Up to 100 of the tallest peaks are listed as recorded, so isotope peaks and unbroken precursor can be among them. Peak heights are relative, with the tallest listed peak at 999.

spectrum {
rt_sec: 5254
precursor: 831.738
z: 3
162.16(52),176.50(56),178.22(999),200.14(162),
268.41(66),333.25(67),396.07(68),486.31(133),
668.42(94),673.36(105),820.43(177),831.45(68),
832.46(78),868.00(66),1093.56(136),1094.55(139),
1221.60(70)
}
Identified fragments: 673.36: y5, 820.43: y6 +F, 1093.56: y8 +C(+57.02)L, 1221.60: y9 +Q, 200.14: a2
Suggested sequence: NLTENK(+114.04)ESELQC(+57.02)LFQQIER
Estimated confidence: 60%
Measured neutral mass: 2492.192 Da

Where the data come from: The origin of the sample is Homo sapiens. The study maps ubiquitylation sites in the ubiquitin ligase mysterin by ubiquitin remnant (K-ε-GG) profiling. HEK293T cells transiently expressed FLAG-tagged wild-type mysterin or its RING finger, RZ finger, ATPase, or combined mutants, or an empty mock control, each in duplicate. The sample: strain: HEK293T; material: cells; extract: K-ε-GG ubiquitin remnant peptide enrichment. Proteins were subjected to digestion with trypsin. The spectra come from Orbitrap Fusion Lumos, and fragmentation was by HCD.